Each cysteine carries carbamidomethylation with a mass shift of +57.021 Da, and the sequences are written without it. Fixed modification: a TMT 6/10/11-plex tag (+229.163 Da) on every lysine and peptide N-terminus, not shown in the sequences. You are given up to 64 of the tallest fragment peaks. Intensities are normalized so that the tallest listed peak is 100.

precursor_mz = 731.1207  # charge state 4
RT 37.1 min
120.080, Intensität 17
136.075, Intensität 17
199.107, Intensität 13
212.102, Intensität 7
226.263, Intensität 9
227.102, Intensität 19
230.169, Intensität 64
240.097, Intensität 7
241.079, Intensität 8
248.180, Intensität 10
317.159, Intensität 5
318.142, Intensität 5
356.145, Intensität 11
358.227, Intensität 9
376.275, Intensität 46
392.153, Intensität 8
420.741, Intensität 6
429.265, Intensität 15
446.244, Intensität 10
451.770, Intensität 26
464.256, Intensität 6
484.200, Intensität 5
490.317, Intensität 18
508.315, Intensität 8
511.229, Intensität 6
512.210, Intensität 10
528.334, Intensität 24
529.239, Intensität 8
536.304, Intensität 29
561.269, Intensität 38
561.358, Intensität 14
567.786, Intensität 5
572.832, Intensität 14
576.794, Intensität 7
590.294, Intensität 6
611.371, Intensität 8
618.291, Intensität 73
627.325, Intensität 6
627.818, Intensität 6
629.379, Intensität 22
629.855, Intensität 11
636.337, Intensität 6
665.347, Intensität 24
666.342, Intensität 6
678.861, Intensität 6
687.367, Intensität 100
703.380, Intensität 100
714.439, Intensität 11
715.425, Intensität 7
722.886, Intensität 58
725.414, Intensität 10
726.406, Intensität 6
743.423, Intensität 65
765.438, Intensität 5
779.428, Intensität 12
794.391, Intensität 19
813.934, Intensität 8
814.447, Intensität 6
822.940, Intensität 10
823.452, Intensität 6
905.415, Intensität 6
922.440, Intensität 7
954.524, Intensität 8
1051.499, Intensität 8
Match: KAEDIENDALSPEEQEECK
Assignment confidence: 0.99
Next best: none in contention
Elemental formula: C114[13C]12H204N27[15N]3O46S | Theoretical neutral mass: 2920.4580 Da | Error: -1.5 ppm | Share of listed intensity explained: 41% | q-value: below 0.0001
Fragment matches: 230.169 is tag ion, 356.145 is internal PEE, 376.275 is y1, 451.770 is b4^2, 484.200 is internal PEEQ, 508.315 is b5^2, 536.304 is y2, 572.832 is b6^2, 629.855 is b7^2, 665.347 is y3, 687.367 is b8^2, 722.886 is b9^2, 779.428 is b10^2, 794.391 is y4, 813.934 is b11-H2O^2, 822.940 is b11^2, 905.415 is y5-NH3, 922.440 is y5, 1051.499 is y6

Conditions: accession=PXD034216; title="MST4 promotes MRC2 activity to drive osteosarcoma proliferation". Source species: Homo sapiens. The sample: strain: SaOS-2; material: osteosarcoma cells; tmt mix: MST4 overexpression and empty vector control, three replicates each. The proteins underwent trypsin digestion. Setup: Orbitrap Fusion, HCD.